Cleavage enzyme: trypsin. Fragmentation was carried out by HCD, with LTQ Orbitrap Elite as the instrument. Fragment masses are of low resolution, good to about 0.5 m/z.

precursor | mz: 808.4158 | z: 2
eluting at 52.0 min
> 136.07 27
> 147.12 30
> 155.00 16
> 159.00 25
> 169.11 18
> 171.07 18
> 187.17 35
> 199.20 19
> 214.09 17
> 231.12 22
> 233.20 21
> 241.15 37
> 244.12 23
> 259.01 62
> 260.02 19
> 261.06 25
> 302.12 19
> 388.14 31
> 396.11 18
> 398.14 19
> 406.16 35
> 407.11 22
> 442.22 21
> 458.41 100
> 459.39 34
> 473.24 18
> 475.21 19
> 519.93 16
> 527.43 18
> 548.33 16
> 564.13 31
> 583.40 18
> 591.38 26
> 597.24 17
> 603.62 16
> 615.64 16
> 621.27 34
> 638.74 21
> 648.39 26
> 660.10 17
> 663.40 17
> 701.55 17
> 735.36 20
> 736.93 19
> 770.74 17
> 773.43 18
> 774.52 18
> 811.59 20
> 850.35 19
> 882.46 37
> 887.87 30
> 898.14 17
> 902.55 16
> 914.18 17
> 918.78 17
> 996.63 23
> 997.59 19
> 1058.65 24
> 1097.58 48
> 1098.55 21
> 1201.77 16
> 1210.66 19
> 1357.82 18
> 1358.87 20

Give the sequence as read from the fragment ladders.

A neutral mass of 1614.817 Da follows from the precursor at m/z 808.4158 with charge 2+.

From a start of water plus a proton (19.018), the y ions read from the C-terminal end:
y1 147.12: +128.10 = K/Q
y(n) 458.41: +311.29 = a gap, not read here
y(n) 621.27: +162.86 = Y
y(n) 996.63: +375.36 = a gap, not read here
y(n) 1097.58: +100.95 = T
y(n) 1210.66: +113.08 = L/I
y(n) 1357.82: +147.16 = F
What is left from the last y ion to MH+: 258.00 = a mass that would fit E + E

With a proton (1.007) as the starting point, the b ladder from the N-terminus reads:
b2 259.01: +258.00 = a mass that would fit E + E
b3 406.16: +147.15 = F
b(n) 735.36: +329.20 = a gap, not read here
b(n) 882.46: +147.10 = F

Across the two ladders, b 735.36 to the complement of y 996.63: 115.16 = D
Across the two ladders, b 882.46 to the complement of y 621.27: 113.10 = L/I

These singly charged ions give only part of the sequence: [gap 258.00]FLTDFLY[gap 311.29](K/Q). Leu and Ile weigh the same, so both are written L.

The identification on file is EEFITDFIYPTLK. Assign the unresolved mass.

- EE: calculated 258.085, observed 258.00
- PTL: calculated 311.185, observed 311.29
Calculated mass 1614.818 Da; observed 1614.817 Da.

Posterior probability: 99%
Labelled peaks: 136.07: Imm-Y | 147.12: y1 | 231.12: a2 | 241.15: b2-H2O | 259.01: b2 | 388.14: b3-H2O | 406.16: b3 | 458.41: y4 | 459.39: y4 isotope | 621.27: y5 | 735.36: b6 | 882.46: b7 | 996.63: y8 | 1097.58: y9 | 1098.55: y9 isotope | 1210.66: y10 | 1357.82: y11